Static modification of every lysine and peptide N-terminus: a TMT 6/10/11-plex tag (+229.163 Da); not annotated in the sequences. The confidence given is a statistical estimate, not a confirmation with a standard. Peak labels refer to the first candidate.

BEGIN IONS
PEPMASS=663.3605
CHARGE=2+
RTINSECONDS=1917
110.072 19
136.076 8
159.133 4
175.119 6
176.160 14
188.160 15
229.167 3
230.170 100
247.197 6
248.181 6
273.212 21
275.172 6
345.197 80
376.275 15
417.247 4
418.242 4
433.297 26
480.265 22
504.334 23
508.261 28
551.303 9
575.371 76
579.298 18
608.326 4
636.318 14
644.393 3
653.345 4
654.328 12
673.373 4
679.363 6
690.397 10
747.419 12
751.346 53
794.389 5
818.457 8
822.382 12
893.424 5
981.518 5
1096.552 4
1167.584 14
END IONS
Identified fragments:
| m/z | ion |
|---|---|
| 376.28 | y1 |
| 433.30 | y2 |
| 504.33 | y3 |
| 575.37 | y4 |
| 690.40 | y5 |
| 747.42 | y6 |
| 818.46 | y7 |
| 981.52 | y8 |
| 345.20 | b1 |
| 508.26 | b2 |
| 579.30 | b3 |
| 636.32 | b4 |
| 751.35 | b5 |
| 822.38 | b6 |
| 893.42 | b7 |
| 673.37 | y5-NH3 |
| 480.27 | a2 |
| 551.30 | a3 |
| 608.33 | a4 |
| 794.39 | a6 |
| 136.08 | Y immonium |
| 230.17 | tag ion |
Top candidate: DYAGDAAGK (confident, 99%)
PTMs: only the fixed ones | Elemental formula: C52[13C]8H94N12[15N]2O19 | Explained intensity: 78% | Bonds covered: 8 of 8 | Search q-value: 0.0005 | Source protein: Uncharacterized protein (KIW84_040763, A0A9D5AKI1) | Taxon: Pisum sativum

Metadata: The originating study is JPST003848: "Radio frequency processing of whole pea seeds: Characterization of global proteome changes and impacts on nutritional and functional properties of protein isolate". Origin (species): Lathyrus oleraceus subsp. oleraceus. The sample: material: seed protein isolate. Enzyme used for proteolysis: trypsin. MS/MS on Q Exactive, fragmentation by HCD.